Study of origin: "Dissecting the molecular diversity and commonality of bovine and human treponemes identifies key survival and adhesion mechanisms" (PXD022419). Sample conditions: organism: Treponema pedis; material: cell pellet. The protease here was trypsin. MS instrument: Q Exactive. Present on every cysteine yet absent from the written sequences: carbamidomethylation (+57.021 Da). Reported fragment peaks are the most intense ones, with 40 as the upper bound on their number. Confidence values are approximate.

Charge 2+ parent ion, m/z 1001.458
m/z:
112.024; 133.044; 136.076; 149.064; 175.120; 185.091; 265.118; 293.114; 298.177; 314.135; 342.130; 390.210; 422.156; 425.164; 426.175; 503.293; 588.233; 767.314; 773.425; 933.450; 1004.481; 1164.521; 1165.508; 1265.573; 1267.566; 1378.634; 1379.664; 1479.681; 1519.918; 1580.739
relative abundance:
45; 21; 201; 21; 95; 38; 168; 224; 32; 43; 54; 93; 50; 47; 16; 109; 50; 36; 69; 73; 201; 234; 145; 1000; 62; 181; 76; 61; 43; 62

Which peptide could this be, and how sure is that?
YEETTITCACGNVINTR [confident]

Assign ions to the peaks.
1265.573	y11
1164.521	y10
293.114	b2
136.076	imm. Y
1004.481	y9
1378.634	y12
265.118	a2
503.293	y4
175.120	y1
390.210	y3
933.450	y8
773.425	y7
1580.739	y14
1479.681	y13
422.156	b3
133.044	imm. C(cam)

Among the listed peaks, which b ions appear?
b2 and b3.

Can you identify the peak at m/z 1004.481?
The peak at m/z 1004.481 comes from y9, that is, the last 9 residues (ACGNVINTR), charge 1+.